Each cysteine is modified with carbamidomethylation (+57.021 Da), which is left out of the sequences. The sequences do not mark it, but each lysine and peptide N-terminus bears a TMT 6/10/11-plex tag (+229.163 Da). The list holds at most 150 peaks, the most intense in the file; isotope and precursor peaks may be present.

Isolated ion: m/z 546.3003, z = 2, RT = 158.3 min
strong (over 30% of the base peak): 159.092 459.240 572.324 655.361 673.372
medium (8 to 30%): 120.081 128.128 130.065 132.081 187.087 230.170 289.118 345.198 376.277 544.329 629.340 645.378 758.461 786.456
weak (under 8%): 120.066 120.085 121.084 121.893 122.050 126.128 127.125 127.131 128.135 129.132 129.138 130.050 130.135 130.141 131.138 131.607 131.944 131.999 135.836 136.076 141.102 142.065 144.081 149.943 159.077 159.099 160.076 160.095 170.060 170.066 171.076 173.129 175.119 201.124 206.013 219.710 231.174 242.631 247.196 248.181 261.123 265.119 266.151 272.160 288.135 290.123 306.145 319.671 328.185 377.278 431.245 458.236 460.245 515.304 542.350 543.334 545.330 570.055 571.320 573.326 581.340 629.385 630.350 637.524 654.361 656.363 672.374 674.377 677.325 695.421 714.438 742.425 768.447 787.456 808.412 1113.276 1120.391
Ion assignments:
120.066: y1 +T
306.145: y2 +W
345.198: b1 +D
459.240: b2 +N
572.324: b3 +L
673.372: b4 +T
786.456: b5 +L
288.135: y2-H2O
655.361: b4-H2O
768.447: b5-H2O
431.245: a2
544.329: a3
645.378: a4
758.461: a5
159.092: immonium W
230.170: intact tag
126.128: tag reporter
127.125: tag reporter
127.131: tag reporter
128.128: tag reporter
128.135: tag reporter
129.132: tag reporter
129.138: tag reporter
130.135: tag reporter
130.141: tag reporter
131.138: tag reporter
160.095: immonium W 13C
231.174: intact tag 13C
460.245: b2 13C
545.330: a3 13C
573.326: b3 13C
656.363: b4-H2O 13C
674.377: b4 13C
787.456: b5 13C
Candidate peptides:
1. DNLTLWT	99%
Share of listed intensity explained: 68%
Backbone bonds with an ion: 6 of 6
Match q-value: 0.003
Observed mass: 1090.586 Da
Cleavage: one end was not made by the enzyme
Order not fixed by the main ion series: none

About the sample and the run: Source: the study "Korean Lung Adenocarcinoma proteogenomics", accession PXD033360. Source organism: Homo sapiens. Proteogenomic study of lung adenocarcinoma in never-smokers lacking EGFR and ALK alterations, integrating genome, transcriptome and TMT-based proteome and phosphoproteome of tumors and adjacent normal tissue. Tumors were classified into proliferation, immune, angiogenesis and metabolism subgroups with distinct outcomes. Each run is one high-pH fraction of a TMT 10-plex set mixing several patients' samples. Sample conditions: material: lung tissue; clinical group: never-smoker lung adenocarcinoma without EGFR or ALK alteration; extract: tryptic peptides, high-pH reversed-phase fraction, global proteome; fraction: 12. Enzyme used for proteolysis: trypsin. Instrument: Q Exactive (fragmentation by HCD).